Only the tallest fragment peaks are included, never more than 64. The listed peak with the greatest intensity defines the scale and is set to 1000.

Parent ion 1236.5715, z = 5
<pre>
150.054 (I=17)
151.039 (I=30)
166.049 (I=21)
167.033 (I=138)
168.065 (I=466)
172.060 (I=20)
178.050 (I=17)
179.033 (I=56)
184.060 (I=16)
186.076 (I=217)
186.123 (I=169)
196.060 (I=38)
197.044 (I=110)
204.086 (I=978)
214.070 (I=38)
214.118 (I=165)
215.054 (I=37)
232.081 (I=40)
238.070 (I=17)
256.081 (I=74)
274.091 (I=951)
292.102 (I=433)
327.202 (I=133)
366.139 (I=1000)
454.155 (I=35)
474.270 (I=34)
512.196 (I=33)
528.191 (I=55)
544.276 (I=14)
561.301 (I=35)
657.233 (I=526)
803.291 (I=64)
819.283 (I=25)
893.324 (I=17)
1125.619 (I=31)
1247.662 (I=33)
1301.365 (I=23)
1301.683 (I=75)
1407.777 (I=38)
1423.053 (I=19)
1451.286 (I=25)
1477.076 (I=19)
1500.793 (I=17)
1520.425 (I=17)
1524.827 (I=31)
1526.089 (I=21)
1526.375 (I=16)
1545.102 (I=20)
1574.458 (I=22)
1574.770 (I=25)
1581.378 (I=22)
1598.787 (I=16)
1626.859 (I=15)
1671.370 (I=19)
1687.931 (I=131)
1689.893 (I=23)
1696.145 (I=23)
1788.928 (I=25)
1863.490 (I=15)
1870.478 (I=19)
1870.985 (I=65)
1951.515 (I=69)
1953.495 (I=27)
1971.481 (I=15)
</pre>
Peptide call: no peptide assigned

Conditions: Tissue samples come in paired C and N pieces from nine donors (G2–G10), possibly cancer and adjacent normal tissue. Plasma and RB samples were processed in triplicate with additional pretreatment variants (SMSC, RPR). Recorded for this sample: material: plasma. Digestion: trypsin. Ions fragmented via HCD.